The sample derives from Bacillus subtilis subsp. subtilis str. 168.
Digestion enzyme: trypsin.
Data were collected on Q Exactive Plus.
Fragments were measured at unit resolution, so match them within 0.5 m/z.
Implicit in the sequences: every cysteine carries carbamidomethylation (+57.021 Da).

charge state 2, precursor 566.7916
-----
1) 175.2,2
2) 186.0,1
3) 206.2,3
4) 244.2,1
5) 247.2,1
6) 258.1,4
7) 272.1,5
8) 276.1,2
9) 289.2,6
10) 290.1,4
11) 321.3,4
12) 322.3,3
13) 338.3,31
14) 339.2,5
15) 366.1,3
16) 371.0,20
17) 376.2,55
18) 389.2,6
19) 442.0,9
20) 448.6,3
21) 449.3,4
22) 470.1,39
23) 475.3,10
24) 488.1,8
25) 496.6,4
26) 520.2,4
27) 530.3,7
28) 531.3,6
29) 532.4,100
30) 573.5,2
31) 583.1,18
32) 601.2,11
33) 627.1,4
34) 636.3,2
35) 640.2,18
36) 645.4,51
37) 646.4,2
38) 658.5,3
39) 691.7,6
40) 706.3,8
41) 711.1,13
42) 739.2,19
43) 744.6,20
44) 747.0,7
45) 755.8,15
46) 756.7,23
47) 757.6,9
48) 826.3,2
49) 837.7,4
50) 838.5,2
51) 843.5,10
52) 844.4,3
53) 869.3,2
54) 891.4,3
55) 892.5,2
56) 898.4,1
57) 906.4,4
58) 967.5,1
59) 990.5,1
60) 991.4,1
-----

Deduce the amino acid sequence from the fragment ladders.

The precursor's neutral mass is 1131.569 Da, given m/z 566.7916 and charge 2+.

Here is the y series, read from the C-terminus and starting from water plus a proton (19.018):
y1 175.2: +156.2 = R
y2 289.2: +114.0 = N
y3 376.2: +87.0 = S
y4 475.3: +99.1 = V
y5 532.4: +57.1 = G
y6 645.4: +113.0 = L/I
y7 744.6: +99.2 = V
y8 843.5: +98.9 = V
Gap from the last y ion to MH+: 289.1 = a gap that fits C(+57.02) + E (order open)

The b series is read from the N-terminus and starts from a proton (1.007):
b 389.2: +388.2 = a stretch that the mass alone does not identify
b 488.1: +98.9 = V
b 601.2: +113.1 = L/I
b 658.5: +57.3 = G

Reading, N- to C-terminus: <289.1>VVLGVSNR (unresolved stretches are given as masses). L stands for leucine or isoleucine, which have the same mass.

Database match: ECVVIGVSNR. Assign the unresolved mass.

EC(cam) weighs 289.073, for the gap of 289.1.
Its calculated mass is 1131.571 Da, and the precursor gives 1131.569.

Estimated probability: 99%
Fragment assignments:
y5+: 532.4
y3+: 376.2
y6+: 645.4
b4-H2O+: 470.1
y7+: 744.6
b3-H2O+: 371.0
b6-H2O+: 640.2
b5+: 601.2
y4+: 475.3
y8+: 843.5
b4+: 488.1
b3+: 389.2
y2+: 289.2
b6+: 658.5
y6+ M+1: 646.4
y1+: 175.2